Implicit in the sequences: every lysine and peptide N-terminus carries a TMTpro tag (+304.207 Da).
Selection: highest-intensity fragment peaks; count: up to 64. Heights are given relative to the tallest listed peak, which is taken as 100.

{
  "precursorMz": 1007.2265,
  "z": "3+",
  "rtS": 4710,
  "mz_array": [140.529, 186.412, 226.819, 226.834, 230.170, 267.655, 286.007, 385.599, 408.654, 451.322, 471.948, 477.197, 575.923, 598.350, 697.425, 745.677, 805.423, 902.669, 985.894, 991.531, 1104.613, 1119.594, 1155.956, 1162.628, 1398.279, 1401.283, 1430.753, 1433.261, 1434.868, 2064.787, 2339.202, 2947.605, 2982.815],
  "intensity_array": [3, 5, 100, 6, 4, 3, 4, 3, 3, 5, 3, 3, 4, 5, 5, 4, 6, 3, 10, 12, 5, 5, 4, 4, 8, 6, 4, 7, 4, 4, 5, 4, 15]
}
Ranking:
1) EEIEGSGILSKDDIIDVM[Oxidation]K | 0.90
PTMs: oxidation on M18
Elemental formula: C113[13C]21H226N24[15N]6O44S
Calculated monoisotopic mass: 3018.6617 Da
Bonds covered: 7 of 18
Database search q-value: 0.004
Observed mass: 3018.658 Da
Assigned peaks: 451.32 = y1+, 598.35 = y2+, 697.43 = y3+, 805.42 = b4+, 1119.59 = b8+, 991.53 = b13++, 1104.61 = b15++, 985.89 = prec-CH4SO+++

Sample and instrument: Proteins were cut into peptides with trypsin. These spectra were measured on Orbitrap Fusion Lumos.